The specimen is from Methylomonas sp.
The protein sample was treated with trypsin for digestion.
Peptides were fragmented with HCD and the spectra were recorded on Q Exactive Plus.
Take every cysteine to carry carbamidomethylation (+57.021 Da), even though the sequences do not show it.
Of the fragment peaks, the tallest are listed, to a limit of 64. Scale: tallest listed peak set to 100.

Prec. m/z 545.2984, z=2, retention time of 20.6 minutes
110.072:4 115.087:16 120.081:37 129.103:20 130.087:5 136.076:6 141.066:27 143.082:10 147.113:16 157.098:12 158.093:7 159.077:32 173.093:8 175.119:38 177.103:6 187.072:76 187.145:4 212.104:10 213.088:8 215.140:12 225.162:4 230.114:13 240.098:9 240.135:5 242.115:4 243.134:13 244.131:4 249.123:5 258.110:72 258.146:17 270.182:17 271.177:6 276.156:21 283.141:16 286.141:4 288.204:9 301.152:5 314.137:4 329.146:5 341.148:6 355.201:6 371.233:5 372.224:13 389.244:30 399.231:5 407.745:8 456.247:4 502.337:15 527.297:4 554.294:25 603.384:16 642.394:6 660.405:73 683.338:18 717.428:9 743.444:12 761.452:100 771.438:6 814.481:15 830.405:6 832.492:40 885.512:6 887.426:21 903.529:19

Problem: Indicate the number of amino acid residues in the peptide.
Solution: Peptide length = 11 residues.

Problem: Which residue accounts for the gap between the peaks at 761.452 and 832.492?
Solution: Here the gap is 71.040, a match for alanine (A) with its residue mass of 71.037.

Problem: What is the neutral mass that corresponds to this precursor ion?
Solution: In daltons, 1088.582, from (m/z − 1.00728) × 2.

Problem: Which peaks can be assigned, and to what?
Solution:
115.087: int(AA-CO)
143.082: int(AA)
158.093: y1-NH3
159.077: a2
173.093: int(AT)
175.119: y1
187.072: b2
187.145: int(TL-CO)
215.140: int(TL)
230.114: a3
240.098: b3-H2O
244.131: int(AAT)
258.110: b3
271.177: y2-NH3
288.204: y2
301.152: a4
329.146: b4
372.224: y3-NH3
407.745: y8-H2O²⁺
502.337: y4
603.384: y5
642.394: y6-H2O
660.405: y6
683.338: b8-H2O
743.444: y7-H2O
761.452: y7
814.481: y8-H2O
832.492: y8
885.512: y9-H2O
903.529: y9

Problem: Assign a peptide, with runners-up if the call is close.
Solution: ADAATGTLTLR (confidence 0.99)

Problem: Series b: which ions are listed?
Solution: b2, b3 and b4.

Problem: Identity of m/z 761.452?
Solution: The peak at m/z 761.452 is the ion y7, which here means the last 7 residues (TGTLTLR), charge 1+.

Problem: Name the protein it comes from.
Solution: Efflux transporter periplasmic adaptor subunit (A1507_11465, A0A177NH93, Methylomonas koyamae), residues 257 to 267; the same sequence is also encoded elsewhere (other genes: 1).